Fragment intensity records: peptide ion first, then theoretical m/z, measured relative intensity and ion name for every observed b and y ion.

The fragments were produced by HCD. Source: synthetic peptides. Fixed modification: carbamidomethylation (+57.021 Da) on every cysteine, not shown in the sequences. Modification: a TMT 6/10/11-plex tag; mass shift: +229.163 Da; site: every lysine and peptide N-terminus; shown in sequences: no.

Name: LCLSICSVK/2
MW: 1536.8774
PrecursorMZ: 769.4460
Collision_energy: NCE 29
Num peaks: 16
343.254 86 b1
376.276 100 y1
475.344 16 y2
503.285 46 b2
562.376 28 y3
616.369 56 b3
703.401 48 b4
722.407 76 y4
816.485 48 b5
835.491 45 y5
922.523 96 y6
976.516 20 b6
1035.607 39 y7
1063.548 27 b7
1162.616 52 b8
1195.638 94 y8

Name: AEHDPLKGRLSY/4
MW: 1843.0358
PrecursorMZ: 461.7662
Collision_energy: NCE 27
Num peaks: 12
284.158 22 b3²⁺
301.207 2 b1
341.672 38 b4²⁺
388.243 5 y8³⁺
430.250 24 b2
476.793 8 y6²⁺
533.335 8 y7²⁺
567.309 3 b3
581.861 100 y8²⁺
595.320 2 y5
639.374 10 y9²⁺
682.336 5 b4

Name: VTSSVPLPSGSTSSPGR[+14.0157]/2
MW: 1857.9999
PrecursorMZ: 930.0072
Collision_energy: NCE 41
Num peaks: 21
189.135 24 y1
329.239 67 b1
343.209 23 y3
430.286 30 b2
473.733 2 y10²⁺
517.318 45 b3
604.350 100 b4
618.321 4 y6
703.419 45 b5
705.353 2 y7
762.374 5 y8
800.472 5 b6
849.406 4 y9
913.556 11 b7
946.459 17 y10
1059.543 2 y11
1156.596 31 y12
1255.664 3 y13
1342.696 3 y14
1429.728 3 y15
1530.776 5 y16

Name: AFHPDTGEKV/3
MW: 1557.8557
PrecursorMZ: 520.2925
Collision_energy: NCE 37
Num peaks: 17
293.171 15 b3²⁺
301.207 29 b1
341.697 1 b4²⁺
399.211 42 b5²⁺
448.276 100 b2
449.735 4 b6²⁺
475.344 30 y2
478.245 4 b7²⁺
487.771 24 y7²⁺
542.767 4 b8²⁺
585.335 80 b3
604.387 11 y3
661.408 33 y4
762.456 38 y5
797.414 2 b5
877.483 23 y6
974.536 9 y7

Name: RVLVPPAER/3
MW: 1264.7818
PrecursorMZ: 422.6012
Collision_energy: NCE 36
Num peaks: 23
175.119 65 y1
193.639 33 b1²⁺
236.629 13 y4²⁺
243.174 16 b2²⁺
285.156 36 y5²⁺
299.716 36 b3²⁺
304.162 3 y2
349.250 50 b4²⁺
375.199 9 y3
386.271 9 b1
397.776 43 b5²⁺
446.303 21 b6²⁺
472.251 90 y4
481.821 21 b7²⁺
485.340 6 b2
546.342 11 b8²⁺
569.304 100 y5
598.424 23 b3
668.373 9 y6
697.492 21 b4
781.457 7 y7
880.525 6 y8
962.635 2 b7

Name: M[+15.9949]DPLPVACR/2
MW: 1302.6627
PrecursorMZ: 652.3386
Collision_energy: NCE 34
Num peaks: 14
175.119 32 y1
335.150 4 y2
377.206 8 b1
406.187 5 y3
492.233 41 b2
505.255 1 y4
589.285 2 b3
602.308 14 y5
702.369 10 b4
715.392 1 y6
812.445 100 y7
898.491 3 b6
927.472 6 y8
969.528 2 b7

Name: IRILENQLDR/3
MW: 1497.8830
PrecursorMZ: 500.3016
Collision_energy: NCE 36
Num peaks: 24
175.119 100 y1
250.181 22 b2²⁺
290.146 11 y2
306.723 2 b3²⁺
343.254 7 b1
363.265 5 b4²⁺
403.230 16 y3
427.787 21 b5²⁺
484.808 24 b6²⁺
499.355 2 b2
531.289 13 y4
548.837 51 b7²⁺
578.825 2 y9²⁺
605.379 15 b8²⁺
612.439 1 b3
645.331 35 y5
662.893 92 b9²⁺
725.523 1 b4
774.374 23 y6
854.566 4 b5
887.458 12 y7
968.609 6 b6
1000.542 9 y8
1096.668 6 b7

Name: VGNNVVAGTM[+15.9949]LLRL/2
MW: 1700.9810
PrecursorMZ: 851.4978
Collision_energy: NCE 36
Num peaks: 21
288.203 13 y2
329.239 100 b1
386.260 29 b2
401.287 13 y3
500.303 28 b3
514.371 15 y4
614.346 74 b4
713.414 89 b5
762.454 14 y6
785.951 12 b13²⁺
812.483 91 b6
883.520 46 b7
890.513 8 y8
940.541 16 b8
989.581 7 y9
1041.589 20 b9
1188.624 7 b10
1202.693 3 y11
1301.708 4 b11
1316.735 2 y12
1373.757 7 y13

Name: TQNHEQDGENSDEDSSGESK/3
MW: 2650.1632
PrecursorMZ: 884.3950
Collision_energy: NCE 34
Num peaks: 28
355.693 21 b4²⁺
376.276 39 y1
420.214 64 b5²⁺
463.308 100 y2
484.243 42 b6²⁺
541.757 98 b7²⁺
570.268 17 b8²⁺
573.319 31 b3
592.350 33 y3
634.789 76 b9²⁺
635.286 59 y10²⁺
649.372 99 y4
691.810 54 b10²⁺
692.307 63 y11²⁺
710.378 51 b4
735.326 41 b11²⁺
736.404 68 y5
792.840 78 b12²⁺
823.436 92 y6
839.421 44 b5
857.361 41 b13²⁺
914.875 80 b14²⁺
938.463 61 y7
958.391 24 b15²⁺
1067.505 42 y8
1082.506 25 b7
1182.532 30 y9
1269.564 34 y10

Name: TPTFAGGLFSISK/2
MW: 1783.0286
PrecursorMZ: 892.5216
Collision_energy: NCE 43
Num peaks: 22
331.218 100 b1
376.276 41 y1
428.271 2 b2
463.308 62 y2
529.318 19 b3
576.392 18 y3
663.424 31 y4
676.387 16 b4
747.424 11 b5
804.445 7 b6
810.492 21 y5
861.467 20 b7
923.576 6 y6
974.551 9 b8
980.598 6 y7
1037.619 11 y8
1108.656 7 y9
1121.619 5 b9
1208.651 4 b10
1255.725 4 y10
1356.772 2 y11
1453.825 7 y12

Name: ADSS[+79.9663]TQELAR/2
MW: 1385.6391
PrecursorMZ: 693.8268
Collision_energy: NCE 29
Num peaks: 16
175.119 53 y1
246.156 18 y2
301.207 20 b1
359.240 45 y3
416.234 100 b2
488.283 20 y4
503.266 9 b3
616.341 12 y5
670.265 5 b4
717.389 64 y6
899.371 6 b6
971.419 17 y8
1028.413 18 b7
1086.446 5 y9
1141.498 9 b8
1212.535 11 b9

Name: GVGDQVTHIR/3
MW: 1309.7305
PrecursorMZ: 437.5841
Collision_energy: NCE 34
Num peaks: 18
175.119 42 y1
213.135 19 y3²⁺
263.658 11 y4²⁺
287.192 13 b1
288.203 24 y2
313.193 1 y5²⁺
386.260 25 b2
425.262 32 y3
443.282 32 b3
526.310 72 y4
558.308 100 b4
625.378 19 y5
686.367 43 b5
753.437 2 y6
785.435 3 b6
868.464 2 y7
886.483 1 b7
925.485 2 y8

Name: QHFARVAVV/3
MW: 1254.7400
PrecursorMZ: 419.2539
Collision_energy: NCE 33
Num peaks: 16
118.086 19 y1
120.081 19 immonium F
217.155 3 y2
248.147 9 b2²⁺
321.682 3 b3²⁺
357.200 1 b4²⁺
358.229 24 b1
435.251 25 b5²⁺
484.785 24 b6²⁺
495.288 21 b2
520.304 100 b7²⁺
543.361 2 y5
569.838 18 b8²⁺
614.398 16 y6
761.467 11 y7
1039.600 1 b7

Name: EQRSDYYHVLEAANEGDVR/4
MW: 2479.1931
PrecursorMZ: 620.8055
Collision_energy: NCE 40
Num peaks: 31
175.119 21 y1
274.187 72 y2
359.213 5 b1
389.214 1 y3
423.219 38 b5²⁺
436.877 20 b8³⁺
446.236 9 y4
469.900 4 b9³⁺
504.751 33 b6²⁺
507.595 1 b10³⁺
550.609 4 b11³⁺
574.288 2 b12³⁺
575.278 6 y5
586.283 100 b7²⁺
654.812 84 b8²⁺
655.328 50 y12²⁺
689.321 14 y6
704.346 14 b9²⁺
730.405 2 b4
760.358 13 y7
760.888 2 b10²⁺
825.410 3 b11²⁺
831.396 17 y8
845.431 6 b5
860.928 1 b12²⁺
960.438 17 y9
1008.495 6 b6
1073.522 11 y10
1171.558 15 b7
1172.591 9 y11
1308.617 1 b8